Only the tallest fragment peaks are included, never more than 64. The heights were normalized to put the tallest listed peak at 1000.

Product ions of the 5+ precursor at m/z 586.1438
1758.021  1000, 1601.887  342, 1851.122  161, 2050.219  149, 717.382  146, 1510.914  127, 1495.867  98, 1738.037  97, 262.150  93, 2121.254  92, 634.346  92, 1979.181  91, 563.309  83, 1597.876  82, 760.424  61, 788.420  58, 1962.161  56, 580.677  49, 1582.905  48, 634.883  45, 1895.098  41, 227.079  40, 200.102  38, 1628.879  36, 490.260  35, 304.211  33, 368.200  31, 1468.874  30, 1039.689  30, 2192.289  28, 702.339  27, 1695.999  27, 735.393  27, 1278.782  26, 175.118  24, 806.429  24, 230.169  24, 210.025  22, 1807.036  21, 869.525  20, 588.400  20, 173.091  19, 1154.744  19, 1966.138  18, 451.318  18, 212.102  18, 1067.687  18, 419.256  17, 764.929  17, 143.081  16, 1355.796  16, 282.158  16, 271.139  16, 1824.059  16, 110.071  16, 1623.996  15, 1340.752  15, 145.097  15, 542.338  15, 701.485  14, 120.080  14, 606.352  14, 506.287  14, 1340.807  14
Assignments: internal-AAQ 271.139 | y2(2+) 304.211 | b1 419.256 | y1 451.318 | b2 506.287 | b3 563.309 | a4 606.352 | b4 634.346 | b5-18 717.382 | b5 735.393 | b6-18 788.420 | b6 806.429 | y10(2+) 869.525 | y4 1154.744 | y6 1340.807 | y8 1510.914 | y9 1623.996 | y10 1738.037 | y11 1851.122 | y12-17 1962.161 | y12 1979.181 | y13 2050.219 | y14 2121.254 | y15 2192.289
Leading candidate: (tmtpro)-NSGATAAAQINIGIADK(tmtpro)DRK(tmtpro) [0.99]
PTMs: a TMTpro tag on the N-terminus, a TMTpro tag on K17 and a TMTpro tag on K20
Molecular formula: C107[13C]21H219N31[15N]6O39
Theoretical neutral mass: 2925.6818 Da
Error: +0.3 ppm
Intensity explained: 36%
Bonds covered: 16 of 19
Neutral mass: 2925.683 Da

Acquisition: Enzyme: trypsin. The experiment used Orbitrap Exploris 480 as its mass spectrometer. Peaks come from MaxQuant's processed lists, in which most multiply charged fragments are given as 1+.